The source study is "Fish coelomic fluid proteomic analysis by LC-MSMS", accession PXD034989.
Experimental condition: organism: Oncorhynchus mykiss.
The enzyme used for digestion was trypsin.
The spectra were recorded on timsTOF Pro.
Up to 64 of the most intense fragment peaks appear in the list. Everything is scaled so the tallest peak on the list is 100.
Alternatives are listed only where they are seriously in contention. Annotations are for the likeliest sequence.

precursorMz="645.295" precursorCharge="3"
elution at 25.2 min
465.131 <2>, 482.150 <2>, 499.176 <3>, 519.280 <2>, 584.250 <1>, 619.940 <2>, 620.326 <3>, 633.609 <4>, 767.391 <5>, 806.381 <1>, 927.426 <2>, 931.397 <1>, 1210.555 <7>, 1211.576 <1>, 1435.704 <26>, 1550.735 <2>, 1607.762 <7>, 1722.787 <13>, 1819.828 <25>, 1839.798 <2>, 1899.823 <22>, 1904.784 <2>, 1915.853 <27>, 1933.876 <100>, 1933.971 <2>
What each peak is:
482.150  b5-NH3+
499.176  b5+
519.280  y5+
584.250  b10++
620.326  y6+
767.391  y7+
927.426  y8+
1210.555  y10+
1435.704  y12+
1550.735  y13+
1607.762  y14+
1722.787  y15+
1819.828  y16+
1933.876  precursor+
Best candidate: NPDGDPKPWC[Carbamidomethyl]FTTSPSK
Confidence: 0.99
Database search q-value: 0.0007
Measured neutral mass: 1932.863 Da